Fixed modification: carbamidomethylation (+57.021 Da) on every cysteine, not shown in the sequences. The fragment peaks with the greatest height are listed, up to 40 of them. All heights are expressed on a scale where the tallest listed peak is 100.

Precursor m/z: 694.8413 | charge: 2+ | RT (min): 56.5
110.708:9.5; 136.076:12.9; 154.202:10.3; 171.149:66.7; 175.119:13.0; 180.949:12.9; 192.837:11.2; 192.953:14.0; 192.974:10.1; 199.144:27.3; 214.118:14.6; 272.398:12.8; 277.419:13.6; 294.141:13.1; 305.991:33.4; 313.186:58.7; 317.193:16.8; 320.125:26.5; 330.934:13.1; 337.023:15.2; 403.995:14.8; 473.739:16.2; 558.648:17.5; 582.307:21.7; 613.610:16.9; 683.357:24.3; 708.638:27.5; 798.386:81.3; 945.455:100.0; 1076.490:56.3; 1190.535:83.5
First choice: VVNMFDTHQAAR 0.99
PTMs: none
Chemical formula: C59H93N19O18S
Calculated monoisotopic mass: 1387.6667 Da
Precursor error: +1.0 ppm
Bond coverage: 8 of 11
From protein: Exosome complex component 10 (EXOSC10, Q01780)
Residues: 383-394
Order not shown by the fragments: H8-Q9
What each peak is:
171.149  a2
175.119  y1
199.144  b2
214.118  internal-VN
313.186  b3
317.193  y3
582.307  y5
683.357  y6
798.386  y7
945.455  y8
1076.490  y9
1190.535  y10

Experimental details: Organism of origin: Homo sapiens. Fragmentation was done with HCD.